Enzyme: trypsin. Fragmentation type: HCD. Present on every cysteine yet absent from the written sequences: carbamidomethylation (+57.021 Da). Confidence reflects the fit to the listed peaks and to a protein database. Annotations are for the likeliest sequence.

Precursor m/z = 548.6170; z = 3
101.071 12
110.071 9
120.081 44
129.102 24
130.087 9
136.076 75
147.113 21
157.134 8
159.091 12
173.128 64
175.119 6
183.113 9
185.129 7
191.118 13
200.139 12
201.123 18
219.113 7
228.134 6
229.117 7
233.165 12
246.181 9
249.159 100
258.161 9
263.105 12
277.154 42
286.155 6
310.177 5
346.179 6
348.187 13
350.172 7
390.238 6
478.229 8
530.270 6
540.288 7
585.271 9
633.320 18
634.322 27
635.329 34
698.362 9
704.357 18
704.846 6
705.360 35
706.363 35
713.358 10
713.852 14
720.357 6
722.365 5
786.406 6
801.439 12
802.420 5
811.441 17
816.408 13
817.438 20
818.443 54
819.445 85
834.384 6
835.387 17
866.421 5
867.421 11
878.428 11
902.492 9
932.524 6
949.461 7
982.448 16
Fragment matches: {"101.07": "imm Q", "110.07": "imm H", "120.08": "imm F", "129.10": "y1-H2O", "130.09": "y1-NH3", "147.11": "y1", "173.13": "y3++", "183.11": "b2-H2O", "201.12": "b2", "246.18": "y2", "713.36": "y13-H2O++", "713.85": "y13-NH3++", "722.37": "y13++", "801.44": "y8", "902.49": "y9"}
Peptide call: TVQEFHTGIDNGVVK
Certainty: fairly confident
Modifications: none | Calculated mass: 1642.8315 Da | Matched intensity: 24% | Bond coverage: 6 of 14 | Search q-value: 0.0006 | Measured neutral mass: 1642.829 Da